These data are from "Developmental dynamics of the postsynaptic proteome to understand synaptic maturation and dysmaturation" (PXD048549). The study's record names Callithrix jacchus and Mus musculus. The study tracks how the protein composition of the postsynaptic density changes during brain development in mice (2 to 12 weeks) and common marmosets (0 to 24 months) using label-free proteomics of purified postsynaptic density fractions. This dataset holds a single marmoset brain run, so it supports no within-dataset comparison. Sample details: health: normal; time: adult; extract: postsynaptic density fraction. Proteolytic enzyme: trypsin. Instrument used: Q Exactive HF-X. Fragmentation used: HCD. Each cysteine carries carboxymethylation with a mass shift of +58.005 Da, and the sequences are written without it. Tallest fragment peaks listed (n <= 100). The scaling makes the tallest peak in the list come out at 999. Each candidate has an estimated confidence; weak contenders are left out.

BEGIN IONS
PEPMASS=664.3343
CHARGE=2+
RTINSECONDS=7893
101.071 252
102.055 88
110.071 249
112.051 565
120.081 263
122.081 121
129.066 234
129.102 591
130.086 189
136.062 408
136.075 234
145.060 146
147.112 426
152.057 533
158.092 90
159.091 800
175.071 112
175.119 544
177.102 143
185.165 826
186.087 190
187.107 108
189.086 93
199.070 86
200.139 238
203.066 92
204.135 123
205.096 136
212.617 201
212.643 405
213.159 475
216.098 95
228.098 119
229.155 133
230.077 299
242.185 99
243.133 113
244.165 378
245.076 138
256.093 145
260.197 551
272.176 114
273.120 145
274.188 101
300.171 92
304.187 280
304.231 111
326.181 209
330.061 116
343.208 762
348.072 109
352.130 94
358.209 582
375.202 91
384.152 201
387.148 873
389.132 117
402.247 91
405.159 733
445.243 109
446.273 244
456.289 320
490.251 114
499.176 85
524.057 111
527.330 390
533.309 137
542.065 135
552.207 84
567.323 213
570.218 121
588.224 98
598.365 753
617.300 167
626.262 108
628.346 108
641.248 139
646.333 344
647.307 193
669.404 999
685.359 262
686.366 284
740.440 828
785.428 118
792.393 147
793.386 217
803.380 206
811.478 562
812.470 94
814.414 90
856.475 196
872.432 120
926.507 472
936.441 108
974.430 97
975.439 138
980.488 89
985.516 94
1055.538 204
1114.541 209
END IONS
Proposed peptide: GAGSEDAAAAALPAR [very high]
PTMs: none | Chemical formula: C54H90N18O21 | Monoisotopic mass: 1326.6528 Da | Precursor error: +0.9 ppm | Share of listed intensity explained: 35% | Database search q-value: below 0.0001 | Protein's organism: Callithrix jacchus | Measured neutral mass: 1326.654 Da | Residues the ladder does not order: G1-A2, P13-A14
Marked peaks: a2 (101.071); E immonium (102.055); b2 (129.066); a3 (158.092); y1 (175.119); b3 (186.087); int AGS (216.098); b4 (273.120); y3-17 (326.181); y3 (343.208); b5-18 (384.152); int EDAA (387.148); int GSED (389.132); y4 (456.289); b6-18 (499.176); y5 (527.330); b7-18 (570.218); b7 (588.224); y6 (598.365); b8-18 (641.248); y7 (669.404); y8 (740.440); y9 (811.478); y10 (926.507); y11 (1055.538)